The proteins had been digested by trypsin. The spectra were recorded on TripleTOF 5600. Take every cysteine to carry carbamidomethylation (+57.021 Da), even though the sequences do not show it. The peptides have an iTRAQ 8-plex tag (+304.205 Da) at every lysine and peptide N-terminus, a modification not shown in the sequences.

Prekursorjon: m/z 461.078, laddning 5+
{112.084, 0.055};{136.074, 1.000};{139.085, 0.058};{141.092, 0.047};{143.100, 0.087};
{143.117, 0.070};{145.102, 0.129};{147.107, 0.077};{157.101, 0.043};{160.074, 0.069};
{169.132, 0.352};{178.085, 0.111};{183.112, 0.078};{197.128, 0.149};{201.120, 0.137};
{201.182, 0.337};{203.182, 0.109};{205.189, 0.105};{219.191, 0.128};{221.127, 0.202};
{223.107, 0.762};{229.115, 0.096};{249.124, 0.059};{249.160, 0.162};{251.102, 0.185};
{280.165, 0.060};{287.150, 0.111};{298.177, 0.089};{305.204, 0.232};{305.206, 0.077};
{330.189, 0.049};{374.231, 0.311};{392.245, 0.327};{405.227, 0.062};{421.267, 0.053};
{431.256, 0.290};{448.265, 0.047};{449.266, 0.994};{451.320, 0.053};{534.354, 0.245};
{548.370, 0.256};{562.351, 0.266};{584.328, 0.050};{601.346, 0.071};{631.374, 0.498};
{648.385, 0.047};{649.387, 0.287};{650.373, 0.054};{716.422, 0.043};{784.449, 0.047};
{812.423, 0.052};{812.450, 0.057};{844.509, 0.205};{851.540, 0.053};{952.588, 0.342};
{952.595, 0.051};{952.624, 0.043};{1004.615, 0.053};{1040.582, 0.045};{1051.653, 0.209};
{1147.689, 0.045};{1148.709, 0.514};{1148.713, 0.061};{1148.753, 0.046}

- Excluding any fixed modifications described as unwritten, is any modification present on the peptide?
  None.

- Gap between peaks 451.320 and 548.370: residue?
  The gap comes to 97.050. The residue that fits is proline (P), residue mass 97.053.

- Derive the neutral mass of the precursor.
  (m/z − 1.00728) × 5 = 2300.354 Da.

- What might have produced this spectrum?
  SGISYIDIPVTFRPK (confidence 0.99)

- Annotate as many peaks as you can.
  451.32,y1
548.37,y2
851.54,y4
952.59,y5
1051.65,y6
1148.71,y7
421.27,y8+++
392.25,b1
449.27,b2
562.35,b3
649.39,b4
812.45,b5
431.26,b2-H2O
631.37,b4-H2O
534.35,a3
784.45,a5
169.13,internal PV-CO
197.13,internal PV
221.13,internal TF-CO
223.11,internal SY-CO
249.12,internal TF
251.10,internal SY
280.17,internal PVT-H2O
298.18,internal PVT
405.23,internal TFR
601.35,internal PVTFR
136.07,Y immonium

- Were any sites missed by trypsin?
  There are none.

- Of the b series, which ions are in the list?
  b1, b2, b3, b4 and b5.